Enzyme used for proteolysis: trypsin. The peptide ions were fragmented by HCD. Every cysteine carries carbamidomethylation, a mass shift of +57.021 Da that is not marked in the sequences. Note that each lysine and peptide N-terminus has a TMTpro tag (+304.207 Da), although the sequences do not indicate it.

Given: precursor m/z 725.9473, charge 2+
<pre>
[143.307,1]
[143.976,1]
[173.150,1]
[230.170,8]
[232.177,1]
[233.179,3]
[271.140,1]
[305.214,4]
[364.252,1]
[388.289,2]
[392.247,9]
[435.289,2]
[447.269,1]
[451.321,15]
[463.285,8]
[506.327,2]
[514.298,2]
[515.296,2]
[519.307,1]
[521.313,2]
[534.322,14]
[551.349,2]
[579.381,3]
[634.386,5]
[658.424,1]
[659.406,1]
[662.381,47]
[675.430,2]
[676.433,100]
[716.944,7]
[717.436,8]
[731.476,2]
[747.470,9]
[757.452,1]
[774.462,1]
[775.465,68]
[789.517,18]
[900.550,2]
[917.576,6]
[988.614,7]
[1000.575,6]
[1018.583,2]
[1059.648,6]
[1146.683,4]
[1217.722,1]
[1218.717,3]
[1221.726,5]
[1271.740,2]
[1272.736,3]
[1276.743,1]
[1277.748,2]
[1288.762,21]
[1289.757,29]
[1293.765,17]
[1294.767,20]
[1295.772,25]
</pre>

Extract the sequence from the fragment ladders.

The precursor at m/z 725.9473 with charge 2+ has a neutral mass of 1449.880 Da.

y-ion series, C-terminus onward, starting at 19.018 (water plus a proton):
y1 451.321: +432.303 = K(+304.21)
y2 579.381: +128.060 = Q
y3 676.433: +97.052 = P
y4 789.517: +113.084 = L/I
y5 917.576: +128.059 = Q
y6 988.614: +71.038 = A
y7 1059.648: +71.034 = A
Delta (MH+ - last y): 391.24 = S with the terminal +304.21

b ladder from the N-terminus, baseline proton = 1.007:
b1 392.247: +391.240 = S with the terminal +304.21
b2 463.285: +71.038 = A
b3 534.322: +71.037 = A
b4 662.381: +128.059 = Q
b5 775.465: +113.084 = L/I
b7 1000.575: +225.110 = a gap that fits P + Q (order open)
From the last b ion to the whole peptide (MH+ - H2O): 432.30 = K(+304.21)

The peptide SAAQLPQK is the match, with a theoretical mass of 1449.880 Da. Note that the steps do not separate L from I.

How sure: 99%
Ion assignments: internal AAQ = 271.140, tag ion = 305.214, a1 = 364.252, b1 = 392.247, a2 = 435.289, y1 = 451.321, b2 = 463.285, a3 = 506.327, b3 = 534.322, y2 = 579.381, a4 = 634.386, y3-H2O = 658.424, y3-NH3 = 659.406, b4 = 662.381, y3 = 676.433, prec-H2O^2 = 716.944, prec-NH3^2 = 717.436, a5 = 747.470, b5-H2O = 757.452, b5 = 775.465, y4 = 789.517, y5-NH3 = 900.550, y5 = 917.576, y6 = 988.614, b7 = 1000.575, y7 = 1059.648